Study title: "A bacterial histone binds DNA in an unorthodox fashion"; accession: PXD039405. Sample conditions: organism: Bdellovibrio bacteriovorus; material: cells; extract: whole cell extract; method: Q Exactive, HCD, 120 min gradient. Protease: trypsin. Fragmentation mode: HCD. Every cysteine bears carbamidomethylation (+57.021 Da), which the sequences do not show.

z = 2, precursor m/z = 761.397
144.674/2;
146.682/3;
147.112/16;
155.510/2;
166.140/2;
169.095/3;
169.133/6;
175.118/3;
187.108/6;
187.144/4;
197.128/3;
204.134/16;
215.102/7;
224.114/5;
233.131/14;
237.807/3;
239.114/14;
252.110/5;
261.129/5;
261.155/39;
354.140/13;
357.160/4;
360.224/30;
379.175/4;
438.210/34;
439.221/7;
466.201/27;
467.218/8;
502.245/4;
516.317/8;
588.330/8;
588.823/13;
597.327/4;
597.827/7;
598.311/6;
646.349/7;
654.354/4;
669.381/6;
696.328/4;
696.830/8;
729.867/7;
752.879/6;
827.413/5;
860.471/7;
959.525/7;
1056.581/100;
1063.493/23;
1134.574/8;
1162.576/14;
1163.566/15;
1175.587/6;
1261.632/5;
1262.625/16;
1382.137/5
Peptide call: DVNHPVCLAGVVGGK
Match confidence: 99%
Modifications: only the fixed ones
Matched intensity: 68%
Cleavages seen: 11 of 14
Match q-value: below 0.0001
Species: Bdellovibrio bacteriovorus
Stretches of unproven order: D1-V2, C7-A9
Peak labels: 147.11 (y1), 169.13 (int(PV-CO)), 187.11 (a2), 197.13 (int(PV)), 204.13 (y2), 215.10 (b2), 224.11 (int(NH-CO)), 252.11 (int(NH)), 261.16 (y3), 357.16 (int(PVC)), 360.22 (y4), 438.21 (a4), 466.20 (b4), 516.32 (y6), 588.82 (y12-NH3++), 597.33 (y12++), 654.35 (y13++), 752.88 (p-NH3++), 860.47 (y9), 959.53 (y10), 1056.58 (y11), 1063.49 (b10), 1134.57 (a11), 1162.58 (b11), 1261.63 (b12)